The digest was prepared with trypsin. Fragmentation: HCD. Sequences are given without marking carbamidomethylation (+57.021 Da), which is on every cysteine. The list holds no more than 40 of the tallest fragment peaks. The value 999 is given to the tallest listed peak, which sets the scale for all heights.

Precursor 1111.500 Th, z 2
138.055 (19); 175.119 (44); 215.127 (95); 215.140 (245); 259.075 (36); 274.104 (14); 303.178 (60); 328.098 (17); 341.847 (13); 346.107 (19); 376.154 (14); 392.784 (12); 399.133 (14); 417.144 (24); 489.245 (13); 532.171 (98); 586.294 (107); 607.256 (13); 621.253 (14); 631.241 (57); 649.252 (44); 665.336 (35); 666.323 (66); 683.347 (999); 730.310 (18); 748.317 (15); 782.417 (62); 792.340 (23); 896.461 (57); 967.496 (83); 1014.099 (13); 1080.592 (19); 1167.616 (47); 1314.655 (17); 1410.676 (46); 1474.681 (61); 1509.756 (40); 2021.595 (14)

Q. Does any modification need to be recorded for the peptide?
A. Yes. To report: oxidation on M2 and oxidation on M9.

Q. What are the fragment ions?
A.
| m/z | ion |
|---|---|
| 683.347 | y6 |
| 586.294 | y5 |
| 532.171 | b5-H2O |
| 967.496 | y9 |
| 666.323 | y6-NH3 |
| 782.417 | y7 |
| 1474.681 | y13 |
| 303.178 | y2 |
| 896.461 | y8 |
| 631.241 | b6-H2O |
| 1167.616 | y11 |
| 1410.676 | y13-CH4SO |
| 175.119 | y1 |
| 649.252 | b6 |
| 1509.756 | y14-CH4SO |
| 259.075 | b2-H2O |
| 665.336 | y6-H2O |
| 417.144 | b4-H2O |
| 346.107 | b3-H2O |
| 1080.592 | y10 |
| 730.310 | b7-H2O |
| 1314.655 | y12 |
| 748.317 | b7 |
| 621.253 | a6 |
| 274.104 | int. SAD |
| 489.245 | y4 |

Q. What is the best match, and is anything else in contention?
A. EM[+15.9949]SADVVCM[+15.9949]SLANVPPGEQR
Posterior probability: 0.99